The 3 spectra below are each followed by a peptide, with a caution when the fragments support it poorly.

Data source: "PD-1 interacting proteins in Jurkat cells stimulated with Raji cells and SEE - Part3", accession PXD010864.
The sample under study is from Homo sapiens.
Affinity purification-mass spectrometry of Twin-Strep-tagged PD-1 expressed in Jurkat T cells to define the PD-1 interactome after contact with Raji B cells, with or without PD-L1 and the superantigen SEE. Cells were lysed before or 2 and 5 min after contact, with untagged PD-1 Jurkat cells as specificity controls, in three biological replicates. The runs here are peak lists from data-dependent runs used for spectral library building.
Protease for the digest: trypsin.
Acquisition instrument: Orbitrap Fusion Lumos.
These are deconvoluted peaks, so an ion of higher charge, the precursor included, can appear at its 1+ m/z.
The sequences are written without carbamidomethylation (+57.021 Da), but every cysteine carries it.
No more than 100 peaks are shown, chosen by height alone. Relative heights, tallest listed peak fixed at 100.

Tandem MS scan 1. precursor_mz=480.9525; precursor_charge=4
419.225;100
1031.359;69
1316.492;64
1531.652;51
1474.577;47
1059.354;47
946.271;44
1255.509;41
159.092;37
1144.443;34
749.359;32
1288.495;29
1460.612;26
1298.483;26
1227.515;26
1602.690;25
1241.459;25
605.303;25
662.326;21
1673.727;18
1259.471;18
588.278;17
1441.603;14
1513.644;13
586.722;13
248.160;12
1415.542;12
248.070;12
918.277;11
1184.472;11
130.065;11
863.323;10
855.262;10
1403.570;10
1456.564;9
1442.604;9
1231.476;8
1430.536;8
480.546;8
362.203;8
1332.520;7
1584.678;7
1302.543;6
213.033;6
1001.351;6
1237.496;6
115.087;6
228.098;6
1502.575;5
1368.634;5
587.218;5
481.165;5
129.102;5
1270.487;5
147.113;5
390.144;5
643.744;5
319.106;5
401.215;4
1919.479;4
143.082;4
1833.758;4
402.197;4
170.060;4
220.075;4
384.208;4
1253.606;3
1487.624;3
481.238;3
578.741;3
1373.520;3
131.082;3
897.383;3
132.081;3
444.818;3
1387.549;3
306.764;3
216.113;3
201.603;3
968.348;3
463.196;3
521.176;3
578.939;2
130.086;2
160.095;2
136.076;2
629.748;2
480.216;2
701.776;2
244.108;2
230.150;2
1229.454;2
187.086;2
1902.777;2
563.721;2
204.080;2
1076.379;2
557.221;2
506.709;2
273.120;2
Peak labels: y1 at 147.11, y2 at 248.16, y3 at 362.20, y4 at 419.23, y5 at 605.30, y6 at 662.33, y7 at 749.36, y11 at 1302.54, y13 at 1460.61, y14 at 1531.65, y15 at 1602.69, y16 at 1673.73, y17 at 1833.76, b2 at 248.07, b3 at 319.11, b4 at 390.14, b9 at 946.27, b10 at 1059.35, b12 at 1259.47, b13 at 1316.49, b14 at 1502.58, y1-18 at 129.10, y1-17 at 130.09, y2-18 at 230.15, y4-18 at 401.22, y4-17 at 402.20, y4-17^2 at 201.60, y5-17 at 588.28, y14-18 at 1513.64, y15-18 at 1584.68, b12-18 at 1241.46, b13-18 at 1298.48, a2 at 220.08, a9 at 918.28, a10 at 1031.36, a12 at 1231.48, a13 at 1288.50, a14 at 1474.58, AA-28 internal at 115.09, AA internal at 143.08, GW-28 internal at 216.11, GW internal at 244.11, GNT internal at 273.12, immonium W at 159.09, immonium W 13C at 160.10
Interpretation: SCAAAGTECLISGWGNTK with a calcium ion in place of two protons (+37.947 Da) (unlocalised) [fairly confident]

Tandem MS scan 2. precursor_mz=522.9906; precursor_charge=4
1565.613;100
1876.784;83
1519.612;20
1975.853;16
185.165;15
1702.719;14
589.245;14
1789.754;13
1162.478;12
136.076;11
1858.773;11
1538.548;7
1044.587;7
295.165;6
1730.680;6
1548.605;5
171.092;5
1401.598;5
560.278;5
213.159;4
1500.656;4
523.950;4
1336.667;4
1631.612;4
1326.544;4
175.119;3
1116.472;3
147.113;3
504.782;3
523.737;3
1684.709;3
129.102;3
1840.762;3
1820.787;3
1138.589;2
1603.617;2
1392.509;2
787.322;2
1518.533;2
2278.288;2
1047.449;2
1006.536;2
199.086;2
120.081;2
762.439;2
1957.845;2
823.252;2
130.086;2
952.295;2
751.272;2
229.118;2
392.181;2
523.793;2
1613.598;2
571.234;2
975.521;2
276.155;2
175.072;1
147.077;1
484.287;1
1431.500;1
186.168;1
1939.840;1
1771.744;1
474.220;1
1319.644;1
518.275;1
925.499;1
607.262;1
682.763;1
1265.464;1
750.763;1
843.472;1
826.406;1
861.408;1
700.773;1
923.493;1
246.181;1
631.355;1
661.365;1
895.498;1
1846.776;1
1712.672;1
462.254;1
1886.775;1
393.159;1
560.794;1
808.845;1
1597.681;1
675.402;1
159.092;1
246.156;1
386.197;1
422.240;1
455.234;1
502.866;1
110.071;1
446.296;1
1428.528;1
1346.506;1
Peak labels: y1 at 147.11, y2 at 246.18, y4 at 446.30, y6 at 675.40, y7 at 762.44, y8 at 925.50, y12 at 1401.60, y13 at 1500.66, y15 at 1702.72, y16 at 1789.75, y17 at 1876.78, y18 at 1975.85, b2 at 213.16, b16 at 1730.68, y1-18 at 129.10, y1-17 at 130.09, y14-18 at 1597.68, y15-18 at 1684.71, y16-18 at 1771.74, y17-18 at 1858.77, y18-18 at 1957.85, b16-18 at 1712.67, a2 at 185.17, SS-28 internal at 147.08, SS internal at 175.07, immonium H at 110.07, immonium Y at 136.08, a2 13C at 186.17
Interpretation: IVSSSDVGHDEYSTQSLVK, carrying a calcium ion in place of two protons (+37.947 Da) at an undetermined site [fairly confident]

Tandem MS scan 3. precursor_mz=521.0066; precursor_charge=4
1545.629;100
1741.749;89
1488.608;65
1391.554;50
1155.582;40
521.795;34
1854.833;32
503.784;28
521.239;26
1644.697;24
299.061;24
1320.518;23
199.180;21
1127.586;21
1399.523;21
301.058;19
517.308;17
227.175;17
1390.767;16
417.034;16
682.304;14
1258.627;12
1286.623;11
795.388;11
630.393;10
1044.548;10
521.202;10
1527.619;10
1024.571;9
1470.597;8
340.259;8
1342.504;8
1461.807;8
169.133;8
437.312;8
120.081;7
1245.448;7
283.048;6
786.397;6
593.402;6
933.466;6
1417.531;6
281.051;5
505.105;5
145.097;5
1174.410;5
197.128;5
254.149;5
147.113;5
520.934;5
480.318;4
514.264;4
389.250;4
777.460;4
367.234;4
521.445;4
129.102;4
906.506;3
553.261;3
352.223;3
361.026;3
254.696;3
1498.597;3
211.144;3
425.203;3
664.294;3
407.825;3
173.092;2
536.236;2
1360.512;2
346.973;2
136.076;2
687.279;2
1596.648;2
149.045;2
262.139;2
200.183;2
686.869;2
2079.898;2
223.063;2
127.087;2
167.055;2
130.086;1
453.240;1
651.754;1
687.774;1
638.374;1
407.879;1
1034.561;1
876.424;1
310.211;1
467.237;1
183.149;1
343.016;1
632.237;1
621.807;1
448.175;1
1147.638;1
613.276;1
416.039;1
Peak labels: none made
Interpretation: unassigned